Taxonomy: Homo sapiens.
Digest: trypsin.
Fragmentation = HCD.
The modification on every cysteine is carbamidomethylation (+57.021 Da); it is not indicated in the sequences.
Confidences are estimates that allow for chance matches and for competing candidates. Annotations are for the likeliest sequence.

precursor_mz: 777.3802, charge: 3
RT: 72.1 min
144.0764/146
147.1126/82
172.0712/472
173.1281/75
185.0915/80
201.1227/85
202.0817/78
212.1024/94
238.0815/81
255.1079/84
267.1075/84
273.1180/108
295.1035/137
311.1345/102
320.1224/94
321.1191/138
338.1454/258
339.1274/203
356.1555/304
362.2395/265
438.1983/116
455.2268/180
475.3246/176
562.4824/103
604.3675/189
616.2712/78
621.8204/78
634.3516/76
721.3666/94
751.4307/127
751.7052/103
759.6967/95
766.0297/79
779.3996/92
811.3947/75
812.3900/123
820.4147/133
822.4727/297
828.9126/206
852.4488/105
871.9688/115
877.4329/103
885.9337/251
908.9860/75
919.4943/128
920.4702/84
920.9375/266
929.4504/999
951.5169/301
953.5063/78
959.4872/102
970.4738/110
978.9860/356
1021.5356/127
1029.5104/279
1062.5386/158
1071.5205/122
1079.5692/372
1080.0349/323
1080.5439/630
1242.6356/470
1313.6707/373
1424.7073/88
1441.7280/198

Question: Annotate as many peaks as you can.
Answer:
| m/z | ion |
|---|---|
| 147.11 | y1 |
| 362.24 | y3 |
| 475.32 | y4 |
| 604.37 | y5 |
| 751.43 | y6 |
| 822.47 | y7 |
| 951.52 | y8 |
| 1079.57 | y9 |
| 1242.64 | y10 |
| 621.82 | y10^2 |
| 1313.67 | y11 |
| 1441.73 | y12 |
| 721.37 | y12^2 |
| 828.91 | y14^2 |
| 885.93 | y15^2 |
| 929.45 | y16^2 |
| 978.99 | y17^2 |
| 1029.51 | y18^2 |
| 1080.03 | y19^2 |
| 172.07 | b1 |
| 273.12 | b2 |
| 1062.54 | y9-NH3 |
| 1424.71 | y12-NH3 |
| 920.94 | y16-NH3^2 |
| 970.47 | y17-NH3^2 |
| 1071.52 | y19-NH3^2 |
| 255.11 | b2-H2O |
| 356.16 | b3-H2O |
| 455.23 | b4-H2O |
| 144.08 | a1 |
| 173.13 | internal-TV-CO |
| 201.12 | internal-TV |
| 202.08 | internal-SN |
| 1080.54 | y19^2 isotope |

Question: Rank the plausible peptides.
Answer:
#1 [Carbamyl]-QTTVSNSQQAYQEAFEISKK 99%

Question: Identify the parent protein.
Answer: 14-3-3 protein beta/alpha (YWHAB, P31946), residues 141 to 160.